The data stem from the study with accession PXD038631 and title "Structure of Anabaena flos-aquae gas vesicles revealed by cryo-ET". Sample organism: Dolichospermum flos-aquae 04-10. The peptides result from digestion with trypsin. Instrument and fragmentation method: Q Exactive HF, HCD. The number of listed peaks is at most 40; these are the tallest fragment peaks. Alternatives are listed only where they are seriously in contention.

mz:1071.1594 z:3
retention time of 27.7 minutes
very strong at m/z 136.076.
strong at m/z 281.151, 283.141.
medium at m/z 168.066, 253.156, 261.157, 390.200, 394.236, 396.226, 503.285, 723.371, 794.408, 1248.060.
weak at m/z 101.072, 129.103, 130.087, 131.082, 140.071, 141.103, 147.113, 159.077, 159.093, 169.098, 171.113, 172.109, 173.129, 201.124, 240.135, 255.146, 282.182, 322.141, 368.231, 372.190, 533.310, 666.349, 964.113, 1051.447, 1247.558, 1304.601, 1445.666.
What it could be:
* APILSDSSCKSAYPGQITSNM[+15.9949]FCAGYLEGGK (confidence 70%)
* APILSDSSCKSAYP[+15.9949]GQITSNMFCAGYLEGGK (confidence 15%)
Positional isomers that this scan does not fully resolve.
Organism: Bos taurus
Neutral mass: 3210.456 Da
Peak labels (best match):
101.07: imm(Q)
129.10: y1-H2O
130.09: y1-NH3
131.08: y3²⁺
136.08: imm(Y)
141.10: a2
147.11: y1
159.08: int(SA)
169.10: b2
173.13: int(LS-CO)
201.12: int(LS)
261.16: y3
282.18: b3
283.14: int(PGQ)
322.14: int(SAY)
372.19: y4-H2O
390.20: y4
396.23: int(PGQI)
503.29: y5
666.35: y6
723.37: y7
794.41: y8